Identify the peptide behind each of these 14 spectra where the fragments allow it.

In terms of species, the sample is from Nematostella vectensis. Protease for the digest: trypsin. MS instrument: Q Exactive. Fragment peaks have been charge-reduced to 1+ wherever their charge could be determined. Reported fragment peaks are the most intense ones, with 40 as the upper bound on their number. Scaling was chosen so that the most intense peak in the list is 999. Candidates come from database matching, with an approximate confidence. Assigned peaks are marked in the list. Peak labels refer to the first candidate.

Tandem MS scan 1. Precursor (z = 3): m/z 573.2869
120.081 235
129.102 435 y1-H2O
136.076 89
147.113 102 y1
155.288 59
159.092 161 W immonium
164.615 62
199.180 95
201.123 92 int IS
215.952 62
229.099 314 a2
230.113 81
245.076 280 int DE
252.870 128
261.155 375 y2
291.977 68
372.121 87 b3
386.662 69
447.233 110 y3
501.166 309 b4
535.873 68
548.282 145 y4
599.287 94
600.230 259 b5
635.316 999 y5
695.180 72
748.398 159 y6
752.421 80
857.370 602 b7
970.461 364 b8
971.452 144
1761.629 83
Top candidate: C(pyrocam)LDEVKEIISTWNK (0.70)

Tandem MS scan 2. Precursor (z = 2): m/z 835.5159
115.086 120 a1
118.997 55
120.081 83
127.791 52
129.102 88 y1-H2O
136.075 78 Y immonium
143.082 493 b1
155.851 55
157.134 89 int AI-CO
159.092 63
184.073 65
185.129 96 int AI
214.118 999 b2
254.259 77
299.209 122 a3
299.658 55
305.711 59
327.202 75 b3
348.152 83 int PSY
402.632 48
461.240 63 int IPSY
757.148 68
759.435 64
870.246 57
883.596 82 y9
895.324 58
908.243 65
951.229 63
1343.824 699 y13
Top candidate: (carb)-VAIPSYLIALVVGALK (0.40)

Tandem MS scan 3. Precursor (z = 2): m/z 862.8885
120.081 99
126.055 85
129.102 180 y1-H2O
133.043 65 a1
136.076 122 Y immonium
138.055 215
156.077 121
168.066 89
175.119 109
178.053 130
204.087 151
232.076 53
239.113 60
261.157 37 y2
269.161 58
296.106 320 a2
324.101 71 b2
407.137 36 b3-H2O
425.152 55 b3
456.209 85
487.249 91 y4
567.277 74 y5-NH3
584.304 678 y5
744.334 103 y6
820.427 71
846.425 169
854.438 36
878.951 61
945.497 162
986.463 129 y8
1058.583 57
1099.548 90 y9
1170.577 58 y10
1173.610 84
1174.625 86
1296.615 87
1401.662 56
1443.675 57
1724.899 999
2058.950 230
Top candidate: C(cam)YTEAIELC(cam)PPENK selected as M+1 (0.99)
Taxon: Nematostella vectensis

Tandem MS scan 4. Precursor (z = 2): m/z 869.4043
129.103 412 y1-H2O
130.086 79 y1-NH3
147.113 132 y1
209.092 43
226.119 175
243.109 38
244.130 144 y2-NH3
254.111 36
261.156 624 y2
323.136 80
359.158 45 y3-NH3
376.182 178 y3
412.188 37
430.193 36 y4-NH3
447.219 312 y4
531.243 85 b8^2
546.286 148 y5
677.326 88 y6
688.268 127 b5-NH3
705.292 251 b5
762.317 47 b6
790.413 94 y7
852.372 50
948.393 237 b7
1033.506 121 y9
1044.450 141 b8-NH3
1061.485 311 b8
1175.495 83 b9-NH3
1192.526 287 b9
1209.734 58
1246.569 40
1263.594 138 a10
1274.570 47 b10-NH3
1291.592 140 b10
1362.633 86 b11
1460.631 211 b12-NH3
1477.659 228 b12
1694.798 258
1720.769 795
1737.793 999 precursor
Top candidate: (carb)-RFENDGWLMVADNK (0.60)

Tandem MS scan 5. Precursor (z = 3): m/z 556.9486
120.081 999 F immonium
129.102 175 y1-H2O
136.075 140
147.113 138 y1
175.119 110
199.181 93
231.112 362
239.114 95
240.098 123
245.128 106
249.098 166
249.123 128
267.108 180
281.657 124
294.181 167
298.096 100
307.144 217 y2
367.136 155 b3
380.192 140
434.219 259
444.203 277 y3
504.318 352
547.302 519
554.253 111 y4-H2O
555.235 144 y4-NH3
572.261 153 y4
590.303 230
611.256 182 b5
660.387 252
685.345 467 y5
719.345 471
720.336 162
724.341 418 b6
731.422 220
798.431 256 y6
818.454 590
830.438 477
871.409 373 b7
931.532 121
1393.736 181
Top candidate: (carb)-ADHPFLFLIQHC(cam)K (0.75)

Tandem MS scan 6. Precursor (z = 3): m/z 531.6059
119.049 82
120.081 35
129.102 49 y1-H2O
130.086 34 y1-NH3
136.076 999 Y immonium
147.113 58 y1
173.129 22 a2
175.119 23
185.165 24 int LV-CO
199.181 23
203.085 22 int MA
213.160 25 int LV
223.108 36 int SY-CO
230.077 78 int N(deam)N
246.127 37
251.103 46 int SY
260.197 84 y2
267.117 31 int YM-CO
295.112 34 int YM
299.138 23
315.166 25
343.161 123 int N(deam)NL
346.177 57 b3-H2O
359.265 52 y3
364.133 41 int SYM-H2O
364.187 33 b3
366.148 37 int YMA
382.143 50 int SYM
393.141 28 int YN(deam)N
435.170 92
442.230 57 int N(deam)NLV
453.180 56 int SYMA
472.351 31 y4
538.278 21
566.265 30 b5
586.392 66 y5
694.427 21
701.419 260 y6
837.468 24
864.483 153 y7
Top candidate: LSYMAYYN(deam)NLVLK (0.95)
Taxon: Nematostella vectensis

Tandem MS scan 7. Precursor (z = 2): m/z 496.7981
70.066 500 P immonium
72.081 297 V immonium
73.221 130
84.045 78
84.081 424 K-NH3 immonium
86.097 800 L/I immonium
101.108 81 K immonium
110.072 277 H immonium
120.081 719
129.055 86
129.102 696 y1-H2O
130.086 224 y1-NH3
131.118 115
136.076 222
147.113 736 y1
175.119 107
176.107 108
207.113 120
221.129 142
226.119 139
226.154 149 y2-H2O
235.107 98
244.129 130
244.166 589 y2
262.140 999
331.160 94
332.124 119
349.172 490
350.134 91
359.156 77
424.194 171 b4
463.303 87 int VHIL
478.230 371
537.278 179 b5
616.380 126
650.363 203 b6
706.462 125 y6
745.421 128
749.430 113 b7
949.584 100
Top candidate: (carb)-GSVHILVPK (0.55)

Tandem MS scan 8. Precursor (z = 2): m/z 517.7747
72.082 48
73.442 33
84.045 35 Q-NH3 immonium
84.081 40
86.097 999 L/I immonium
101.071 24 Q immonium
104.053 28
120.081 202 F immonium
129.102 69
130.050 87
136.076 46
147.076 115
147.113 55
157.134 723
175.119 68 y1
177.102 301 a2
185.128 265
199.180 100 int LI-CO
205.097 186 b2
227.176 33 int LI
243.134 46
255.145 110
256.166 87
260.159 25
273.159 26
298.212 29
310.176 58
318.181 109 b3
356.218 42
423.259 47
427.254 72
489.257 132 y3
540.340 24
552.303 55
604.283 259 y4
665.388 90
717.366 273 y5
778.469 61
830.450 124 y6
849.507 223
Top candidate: GFLIDQWR (0.99)

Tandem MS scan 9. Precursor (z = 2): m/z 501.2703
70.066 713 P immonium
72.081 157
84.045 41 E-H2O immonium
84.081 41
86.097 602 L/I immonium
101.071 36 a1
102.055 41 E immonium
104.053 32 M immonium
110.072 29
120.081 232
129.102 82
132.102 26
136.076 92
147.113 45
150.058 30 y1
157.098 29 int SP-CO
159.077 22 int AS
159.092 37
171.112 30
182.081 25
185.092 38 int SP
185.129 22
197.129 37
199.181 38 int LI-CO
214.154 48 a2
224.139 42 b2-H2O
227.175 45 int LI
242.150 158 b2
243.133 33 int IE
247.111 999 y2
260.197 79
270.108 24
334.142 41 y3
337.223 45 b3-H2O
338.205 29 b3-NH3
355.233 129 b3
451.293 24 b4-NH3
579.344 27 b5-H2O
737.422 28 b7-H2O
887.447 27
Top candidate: QLIIEASPM (0.99)
Taxon: Nematostella vectensis

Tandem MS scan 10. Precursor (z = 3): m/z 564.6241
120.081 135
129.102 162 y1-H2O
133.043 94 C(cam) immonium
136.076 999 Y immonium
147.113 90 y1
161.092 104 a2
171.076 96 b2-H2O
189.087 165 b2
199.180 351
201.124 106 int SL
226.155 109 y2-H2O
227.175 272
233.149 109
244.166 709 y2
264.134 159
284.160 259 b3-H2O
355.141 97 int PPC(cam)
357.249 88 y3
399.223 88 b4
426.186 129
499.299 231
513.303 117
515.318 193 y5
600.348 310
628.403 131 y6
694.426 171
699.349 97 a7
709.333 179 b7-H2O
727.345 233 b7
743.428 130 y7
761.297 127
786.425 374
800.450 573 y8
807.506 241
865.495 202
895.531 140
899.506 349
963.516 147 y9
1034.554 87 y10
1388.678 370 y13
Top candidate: TSLPPC(cam)AYGDLSALPK selected as M+2 (0.99)
Taxon: Nematostella vectensis

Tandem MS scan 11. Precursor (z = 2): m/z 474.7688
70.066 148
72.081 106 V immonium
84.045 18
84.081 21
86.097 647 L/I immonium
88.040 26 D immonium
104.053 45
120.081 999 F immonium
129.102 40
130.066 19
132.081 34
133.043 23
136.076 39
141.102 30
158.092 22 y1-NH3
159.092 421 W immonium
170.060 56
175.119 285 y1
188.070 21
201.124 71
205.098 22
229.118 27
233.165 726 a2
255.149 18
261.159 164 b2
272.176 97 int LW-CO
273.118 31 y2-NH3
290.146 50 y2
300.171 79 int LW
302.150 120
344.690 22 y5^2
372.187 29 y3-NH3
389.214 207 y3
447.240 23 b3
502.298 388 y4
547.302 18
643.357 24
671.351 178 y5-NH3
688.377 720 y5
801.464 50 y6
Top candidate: FLWLVDR (0.99)

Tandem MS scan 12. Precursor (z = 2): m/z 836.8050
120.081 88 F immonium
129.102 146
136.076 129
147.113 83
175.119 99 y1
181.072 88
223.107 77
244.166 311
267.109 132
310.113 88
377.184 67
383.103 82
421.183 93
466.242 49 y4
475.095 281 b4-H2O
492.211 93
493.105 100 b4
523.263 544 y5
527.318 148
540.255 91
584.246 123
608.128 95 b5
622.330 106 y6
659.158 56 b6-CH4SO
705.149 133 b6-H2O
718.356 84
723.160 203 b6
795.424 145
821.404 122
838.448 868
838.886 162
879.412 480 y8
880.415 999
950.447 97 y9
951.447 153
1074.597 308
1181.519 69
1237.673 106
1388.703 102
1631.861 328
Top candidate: C(pyrocam)DSM(ox)DDAPC(cam)VGGSFR (0.70)

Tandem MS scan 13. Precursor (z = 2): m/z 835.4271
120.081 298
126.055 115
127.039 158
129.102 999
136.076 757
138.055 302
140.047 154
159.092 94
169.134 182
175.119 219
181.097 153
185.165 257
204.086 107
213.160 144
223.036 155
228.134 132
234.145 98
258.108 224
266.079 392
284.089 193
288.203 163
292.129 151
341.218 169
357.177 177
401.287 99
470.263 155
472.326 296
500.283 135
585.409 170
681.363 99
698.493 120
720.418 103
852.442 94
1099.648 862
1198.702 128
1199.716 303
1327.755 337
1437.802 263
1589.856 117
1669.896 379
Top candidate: no peptide assigned

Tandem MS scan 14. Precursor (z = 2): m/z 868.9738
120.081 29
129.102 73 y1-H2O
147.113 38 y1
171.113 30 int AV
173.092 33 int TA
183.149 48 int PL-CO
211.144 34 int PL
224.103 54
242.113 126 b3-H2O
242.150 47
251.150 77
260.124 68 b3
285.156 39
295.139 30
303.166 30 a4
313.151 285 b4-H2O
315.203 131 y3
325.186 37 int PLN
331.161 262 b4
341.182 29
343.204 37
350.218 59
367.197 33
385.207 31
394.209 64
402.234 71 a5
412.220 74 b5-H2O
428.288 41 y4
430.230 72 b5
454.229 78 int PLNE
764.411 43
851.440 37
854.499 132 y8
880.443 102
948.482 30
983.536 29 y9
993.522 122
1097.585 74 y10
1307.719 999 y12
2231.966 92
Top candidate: ASTAVPLNEPLTDIPAK (0.99)
Taxon: Nematostella vectensis